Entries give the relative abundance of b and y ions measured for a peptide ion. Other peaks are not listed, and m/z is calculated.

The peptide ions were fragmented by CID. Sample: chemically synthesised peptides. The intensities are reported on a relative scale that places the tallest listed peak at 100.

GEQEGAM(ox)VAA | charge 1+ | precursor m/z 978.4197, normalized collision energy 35
315.13,1 <b3>; 407.20,4 <y4>; 444.17,1 <b4>; 478.23,1 <y5>; 501.19,1 <b5>;
535.25,3 <y6>; 572.23,3 <b6>; 664.30,5 <y7>; 719.27,18 <b7>; 792.36,10 <y8>;
818.33,97 <b8>; 889.37,100 <b9>; 921.40,1 <y9>

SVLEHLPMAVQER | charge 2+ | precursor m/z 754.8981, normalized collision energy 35
300.19,1 <b3>; 304.16,1 <y2>; 340.19,1 <b6 2+>; 367.19,1 <y6 2+>; 388.72,1 <b7 2+>;
415.71,1 <y7 2+>; 429.23,1 <b4>; 432.22,3 <y3>; 454.24,1 <b8 2+>; 472.26,1 <y8 2+>;
531.29,3 <y4>; 539.29,1 <b10 2+>; 540.78,9 <y9 2+>; 566.29,13 <b5>; 602.33,2 <y5>;
603.32,1 <b11 2+>; 605.31,3 <y10 2+>; 661.85,15 <y11 2+>; 679.38,47 <b6>; 711.38,1 <y12 2+>;
733.37,3 <y6>; 776.43,1 <b7>; 830.42,100 <y7>; 907.47,2 <b8>; 943.50,22 <y8>;
978.51,2 <b9>; 1077.58,3 <b10>; 1080.56,11 <y9>; 1205.63,1 <b11>; 1209.60,3 <y10>;
1322.69,1 <y11>; 1334.68,2 <b12>

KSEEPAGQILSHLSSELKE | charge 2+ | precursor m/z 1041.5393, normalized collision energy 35
345.18,1 <b3>; 389.24,7 <y3>; 474.22,12 <b4>; 518.28,3 <y4>; 527.28,1 <b10 2+>;
571.27,2 <b5>; 605.31,9 <y5>; 628.35,1 <y11 2+>; 639.33,4 <b12 2+>; 642.31,7 <b6>;
692.35,21 <y6>; 692.38,21 <y12 2+>; 695.87,5 <b13 2+>; 699.33,4 <b7>; 739.39,9 <b14 2+>;
756.41,2 <y14 2+>; 782.90,5 <b15 2+>; 804.93,13 <y15 2+>; 805.43,23 <y7>; 827.39,11 <b8>;
847.42,24 <b16 2+>; 869.45,8 <y16 2+>; 903.97,100 <b17 2+>; 933.98,8 <y17 2+>; 940.47,24 <b9>;
942.49,27 <y8>; 968.01,79 <b18 2+>; 977.49,63 <y18 2+>; 1029.52,22 <y9>; 1053.56,18 <b10>;
1140.59,17 <b11>; 1142.61,30 <y10>; 1255.69,21 <y11>; 1277.65,23 <b12>; 1383.75,4 <y12>;
1390.73,37 <b13>; 1440.77,16 <y13>; 1477.76,12 <b14>; 1511.81,6 <y14>; 1564.80,7 <b15>;
1608.86,60 <y15>; 1693.84,15 <b16>; 1737.90,7 <y16>; 1806.92,13 <b17>; 1866.94,1 <y17>;
1953.98,1 <y18>

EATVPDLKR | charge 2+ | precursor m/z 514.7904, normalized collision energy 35
175.12,2 <y1>; 201.09,3 <b2>; 266.17,3 <y4 2+>; 302.13,6 <b3>; 303.21,2 <y2>;
314.69,10 <y5 2+>; 364.23,2 <y6 2+>; 401.20,5 <b4>; 414.75,10 <y7 2+>; 416.30,5 <y3>;
450.27,9 <y8 2+>; 531.32,1 <y4>; 613.28,1 <b6>; 628.38,100 <y5>; 726.37,1 <b7>;
727.45,8 <y6>; 828.49,8 <y7>; 854.46,1 <b8>; 899.53,1 <y8>

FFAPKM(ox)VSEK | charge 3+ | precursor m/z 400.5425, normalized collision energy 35
147.11,1 <y1>; 182.10,1 <y3 2+>; 231.63,1 <y4 2+>; 276.16,1 <y2>; 295.14,12 <b2>;
296.17,3 <b5 2+>; 305.15,1 <y5 2+>; 363.19,1 <y3>; 366.18,3 <b3>; 369.20,3 <y6 2+>;
369.69,3 <b6 2+>; 417.72,12 <y7 2+>; 453.24,100 <y8 2+>; 462.26,1 <y4>; 463.23,1 <b4>;
526.78,27 <y9 2+>; 527.26,27 <b9 2+>; 591.33,1 <b5>; 609.29,1 <y5>; 737.39,1 <y6>;
738.36,1 <b6>; 834.44,1 <y7>; 837.43,1 <b7>; 905.48,1 <y8>; 924.46,1 <b8>

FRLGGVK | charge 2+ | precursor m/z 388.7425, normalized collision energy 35
147.11,26 <y1>; 246.18,2 <y2>; 266.16,1 <b5 2+>; 303.20,2 <y3>; 304.18,8 <b2>;
315.21,3 <y6 2+>; 315.69,3 <b6 2+>; 360.22,4 <y4>; 417.26,1 <b3>; 473.31,12 <y5>;
474.28,6 <b4>; 531.30,17 <b5>; 629.41,2 <y6>; 630.37,100 <b6>

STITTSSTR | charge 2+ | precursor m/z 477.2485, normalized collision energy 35
175.12,15 <y1>; 189.09,16 <b2>; 225.62,1 <y4 2+>; 276.14,8 <y5 2+>; 276.17,8 <y2>;
302.17,10 <b3>; 363.20,27 <y3>; 383.21,35 <y7 2+>; 403.22,26 <b4>; 450.23,47 <y4>;
504.27,7 <b5>; 551.28,48 <y5>; 591.30,7 <b6>; 652.33,100 <y6>; 678.33,4 <b7>;
765.41,56 <y7>; 779.38,6 <b8>

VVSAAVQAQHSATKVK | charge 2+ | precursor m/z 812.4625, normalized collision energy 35
246.18,3 <y2>; 286.18,1 <b3>; 357.21,4 <b4>; 374.28,5 <y3>; 428.25,17 <b5>;
475.32,5 <y4>; 485.28,1 <y9 2+>; 496.27,1 <b10 2+>; 527.32,12 <b6>; 539.79,3 <b11 2+>;
546.36,11 <y5>; 549.31,2 <y10 2+>; 598.84,10 <y11 2+>; 625.83,3 <b13 2+>; 633.39,26 <y6>;
634.36,18 <y12 2+>; 655.38,10 <b7>; 669.88,16 <y13 2+>; 689.88,14 <b14 2+>; 713.39,52 <y14 2+>;
726.41,15 <b8>; 739.41,100 <b15 2+>; 762.93,31 <y15 2+>; 770.45,55 <y7>; 854.47,4 <b9>;
898.51,23 <y8>; 969.55,50 <y9>; 991.53,18 <b10>; 1078.56,10 <b11>; 1097.61,48 <y10>;
1149.60,22 <b12>; 1196.67,35 <y11>; 1250.65,34 <b13>; 1267.71,14 <y12>; 1378.74,26 <b14>;
1425.78,8 <y14>

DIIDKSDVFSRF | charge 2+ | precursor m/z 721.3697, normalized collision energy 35
229.12,10 <b2>; 322.19,3 <y2>; 342.20,5 <b3>; 394.20,1 <b7 2+>; 409.22,10 <y3>;
429.21,1 <y7 2+>; 457.23,7 <b4>; 493.26,26 <y8 2+>; 517.26,1 <b9 2+>; 550.77,23 <y9 2+>;
556.29,37 <y4>; 560.78,1 <b10 2+>; 585.32,4 <b5>; 607.31,65 <y10 2+>; 638.83,27 <b11 2+>;
655.36,48 <y5>; 663.86,43 <y11 2+>; 672.36,11 <b6>; 770.38,30 <y6>; 787.38,18 <b7>;
857.42,100 <y7>; 886.45,5 <b8>; 985.51,31 <y8>; 1033.52,3 <b9>; 1100.54,37 <y9>;
1120.55,1 <b10>; 1213.62,10 <y10>; 1276.65,1 <b11>

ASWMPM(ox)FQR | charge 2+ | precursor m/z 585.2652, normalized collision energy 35
159.08,1 <b2>; 175.12,2 <y1>; 299.14,1 <y4 2+>; 303.18,1 <y2>; 345.16,20 <b3>;
347.67,3 <y5 2+>; 413.19,3 <y6 2+>; 450.25,6 <y3>; 476.20,22 <b4>; 506.23,30 <y7 2+>;
549.75,9 <y8 2+>; 573.25,6 <b5>; 597.28,3 <y4>; 694.33,100 <y5>; 720.28,3 <b6>;
825.37,22 <y6>; 867.35,2 <b7>; 995.41,4 <b8>; 1011.45,2 <y7>; 1098.49,1 <y8>

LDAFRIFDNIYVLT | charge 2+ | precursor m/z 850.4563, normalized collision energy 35
300.16,1 <b3>; 332.22,2 <y3>; 432.24,1 <b7 2+>; 447.22,1 <b4>; 495.28,5 <y4>;
546.78,1 <b9 2+>; 603.32,8 <b10 2+>; 603.32,8 <b5>; 608.37,2 <y5>; 627.35,1 <y10 2+>;
684.85,17 <b11 2+>; 716.41,9 <b6>; 722.41,2 <y6>; 734.39,100 <b12 2+>; 736.40,2 <y12 2+>;
790.93,81 <b13 2+>; 837.44,6 <y7>; 863.48,16 <b7>; 978.50,8 <b8>; 984.50,5 <y8>;
1092.55,10 <b9>; 1097.59,3 <y9>; 1205.63,22 <b10>; 1253.69,1 <y10>; 1368.69,14 <b11>;
1400.76,1 <y11>; 1467.76,22 <b12>; 1471.79,1 <y12>; 1580.85,1 <b13>

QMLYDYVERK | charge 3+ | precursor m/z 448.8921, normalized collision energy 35
147.11,1 <y1>; 152.11,4 <y2 2+>; 260.11,3 <b2>; 266.17,3 <y4 2+>; 303.21,4 <y2>;
347.70,50 <y5 2+>; 373.19,2 <b3>; 405.21,45 <y6 2+>; 432.26,7 <y3>; 486.74,83 <y7 2+>;
531.32,2 <y4>; 536.25,1 <b4>; 543.28,100 <y8 2+>; 599.78,5 <b9 2+>; 608.81,5 <y9 2+>;
651.28,5 <b5>; 694.39,1 <y5>; 809.42,1 <y6>; 814.34,1 <b6>; 913.41,1 <b7>;
972.48,1 <y7>; 1042.45,1 <b8>

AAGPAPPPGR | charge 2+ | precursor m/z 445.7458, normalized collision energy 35
143.08,1 <b2>; 175.12,1 <y1>; 200.10,1 <b3>; 232.14,1 <y2>; 262.15,23 <y5 2+>;
297.16,8 <b4>; 297.67,8 <y6 2+>; 329.19,2 <y3>; 346.20,50 <y7 2+>; 368.19,60 <b5>;
374.71,93 <y8 2+>; 410.23,4 <y9 2+>; 426.25,6 <y4>; 465.25,4 <b6>; 523.30,100 <y5>;
562.30,2 <b7>; 594.34,5 <y6>; 659.35,1 <b8>; 691.39,3 <y7>; 716.37,1 <b9>;
748.41,3 <y8>; 819.45,1 <y9>